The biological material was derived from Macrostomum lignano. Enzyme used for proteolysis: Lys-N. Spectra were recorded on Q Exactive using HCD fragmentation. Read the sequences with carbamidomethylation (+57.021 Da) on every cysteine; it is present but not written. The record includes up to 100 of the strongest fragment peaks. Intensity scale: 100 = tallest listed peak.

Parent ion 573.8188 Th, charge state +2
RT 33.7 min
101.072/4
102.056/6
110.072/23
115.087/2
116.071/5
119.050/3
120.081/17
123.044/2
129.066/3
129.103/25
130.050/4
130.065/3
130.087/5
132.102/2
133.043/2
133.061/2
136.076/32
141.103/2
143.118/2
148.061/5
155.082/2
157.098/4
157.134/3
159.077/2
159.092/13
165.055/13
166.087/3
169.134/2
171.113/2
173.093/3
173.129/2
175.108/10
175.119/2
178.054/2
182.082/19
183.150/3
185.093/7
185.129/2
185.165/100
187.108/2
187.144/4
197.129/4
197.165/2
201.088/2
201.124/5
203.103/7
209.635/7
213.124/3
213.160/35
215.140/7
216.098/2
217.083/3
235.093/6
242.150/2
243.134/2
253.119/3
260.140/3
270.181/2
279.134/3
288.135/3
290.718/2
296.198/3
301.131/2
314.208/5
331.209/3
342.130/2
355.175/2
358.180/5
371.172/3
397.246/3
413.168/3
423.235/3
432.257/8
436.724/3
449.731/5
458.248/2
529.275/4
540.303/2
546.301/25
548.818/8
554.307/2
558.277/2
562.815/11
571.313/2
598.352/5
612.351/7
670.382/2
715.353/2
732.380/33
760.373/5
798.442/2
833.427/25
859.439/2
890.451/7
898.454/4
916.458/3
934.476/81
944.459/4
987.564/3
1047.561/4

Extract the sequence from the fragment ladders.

Taking the precursor at m/z 573.8188 with its charge of 2+, we get a neutral mass of 1145.623 Da.

Starting from water plus a proton (19.018), the y series reads from the C-terminus:
y? 175.108: +156.090 = a gap that may be R, or G + V (this step gives no order)
y? 331.209: +156.101 = R
y? 432.257: +101.048 = T
y? 546.301: +114.044 = N
y? 732.380: +186.079 = W
y? 833.427: +101.047 = T
y? 934.476: +101.049 = T
y? 1047.561: +113.085 = L/I
Beyond the last y ion, up to the whole peptide (MH+): 99.07 = V

b ions read from the N-terminal end; the starting point is a proton (1.007):
b2 213.160: +212.153 = a gap that may be L/I + V (this step gives no order)
b3 314.208: +101.048 = T

Result: VLTTWNTR[156.090 Da], incomplete where a mass is shown. Each L may be isoleucine.

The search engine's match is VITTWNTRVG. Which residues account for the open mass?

Gap 156.090 -> VG (156.090)
Peptide mass: 1145.619 Da (calculated).

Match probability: 0.99
Peaks accounted for:
- 185.165: a2
- 934.476: y8
- 213.160: b2
- 732.380: y6
- 546.301: y5
- 833.427: y7
- 159.092: W immonium
- 175.108: y2
- 432.257: y4
- 185.093: internal TT-H2O
- 203.103: internal TT
- 215.140: internal IT
- 358.180: y6-NH3++
- 314.208: b3
- 1047.561: y9
- 197.129: internal IT-H2O
- 187.144: internal IT-CO
- 529.275: y5-NH3
- 157.098: y2-H2O
- 296.198: b3-H2O
- 260.140: internal TW-CO
- 331.209: y3
- 397.246: b4-H2O
- 916.458: y8-H2O
- 288.135: internal TW
- 715.353: y6-NH3
- 301.131: internal WN
- 216.098: internal NT
- 558.277: internal WNTR